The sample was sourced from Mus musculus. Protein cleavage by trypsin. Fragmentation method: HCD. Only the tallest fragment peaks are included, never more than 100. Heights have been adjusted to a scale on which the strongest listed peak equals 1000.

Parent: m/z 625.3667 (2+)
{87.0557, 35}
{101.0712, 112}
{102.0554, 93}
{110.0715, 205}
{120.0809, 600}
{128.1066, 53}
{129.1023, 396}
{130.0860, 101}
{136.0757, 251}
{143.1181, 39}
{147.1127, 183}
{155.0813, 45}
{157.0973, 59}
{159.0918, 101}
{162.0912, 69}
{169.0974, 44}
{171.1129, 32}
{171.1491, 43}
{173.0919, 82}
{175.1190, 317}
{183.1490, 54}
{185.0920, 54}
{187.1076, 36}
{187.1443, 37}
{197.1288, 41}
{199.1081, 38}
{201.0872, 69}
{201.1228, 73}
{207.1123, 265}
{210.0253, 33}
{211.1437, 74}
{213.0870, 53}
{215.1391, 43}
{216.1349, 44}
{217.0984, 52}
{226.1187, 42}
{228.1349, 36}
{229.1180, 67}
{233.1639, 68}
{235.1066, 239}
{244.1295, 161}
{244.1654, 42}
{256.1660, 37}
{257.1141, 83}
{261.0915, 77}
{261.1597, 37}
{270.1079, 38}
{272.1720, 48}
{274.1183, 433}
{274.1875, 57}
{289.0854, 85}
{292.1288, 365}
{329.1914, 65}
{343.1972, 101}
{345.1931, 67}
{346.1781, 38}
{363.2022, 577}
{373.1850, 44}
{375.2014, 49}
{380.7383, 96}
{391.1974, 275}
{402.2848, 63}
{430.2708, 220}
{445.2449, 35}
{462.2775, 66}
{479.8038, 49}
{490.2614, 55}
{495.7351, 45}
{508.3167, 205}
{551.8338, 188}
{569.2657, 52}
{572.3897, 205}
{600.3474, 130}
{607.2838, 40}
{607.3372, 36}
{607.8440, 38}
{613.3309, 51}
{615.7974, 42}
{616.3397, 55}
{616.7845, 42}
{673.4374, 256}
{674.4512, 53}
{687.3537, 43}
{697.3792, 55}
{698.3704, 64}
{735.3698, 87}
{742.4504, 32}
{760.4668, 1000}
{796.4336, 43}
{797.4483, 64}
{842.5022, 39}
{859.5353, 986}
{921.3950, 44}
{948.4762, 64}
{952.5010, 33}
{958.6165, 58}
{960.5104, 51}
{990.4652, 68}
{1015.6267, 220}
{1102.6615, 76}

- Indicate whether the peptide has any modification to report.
  Negative.

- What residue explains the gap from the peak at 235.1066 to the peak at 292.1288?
  The match is glycine (G): gap 57.0222, residue mass 57.0215.

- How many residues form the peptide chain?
  12 residues.

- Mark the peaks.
    175.1190 y1
  274.1875 y2
  402.2848 y3
  572.3897 y5
  673.4374 y6
  760.4668 y7
  380.7383 y7²⁺
  859.5353 y8
  430.2708 y8²⁺
  958.6165 y9
  479.8038 y9²⁺
  1015.6267 y10
  508.3167 y10²⁺
  1102.6615 y11
  551.8338 y11²⁺
  235.1066 b2
  292.1288 b3
  391.1974 b4
  490.2614 b5
  735.3698 b8
  742.4504 y7-H2O
  842.5022 y8-NH3
  217.0984 b2-H2O
  274.1183 b3-H2O
  373.1850 b4-H2O
  207.1123 a2
  363.2022 a4
  129.1023 internal GV-CO
  143.1181 internal GL-CO
  157.0973 internal GV
  169.0974 internal VS-H2O
  171.1129 internal GL
  187.1076 internal VS
  226.1187 internal SGV-H2O
  244.1295 internal SGV
  256.1660 internal GVV
  343.1972 internal SGVV
  120.0809 imm F

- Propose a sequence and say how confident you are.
  FSGVVSTGLKVR
Match confidence: high, 99%

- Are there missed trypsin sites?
  The peptide has 1, after K10.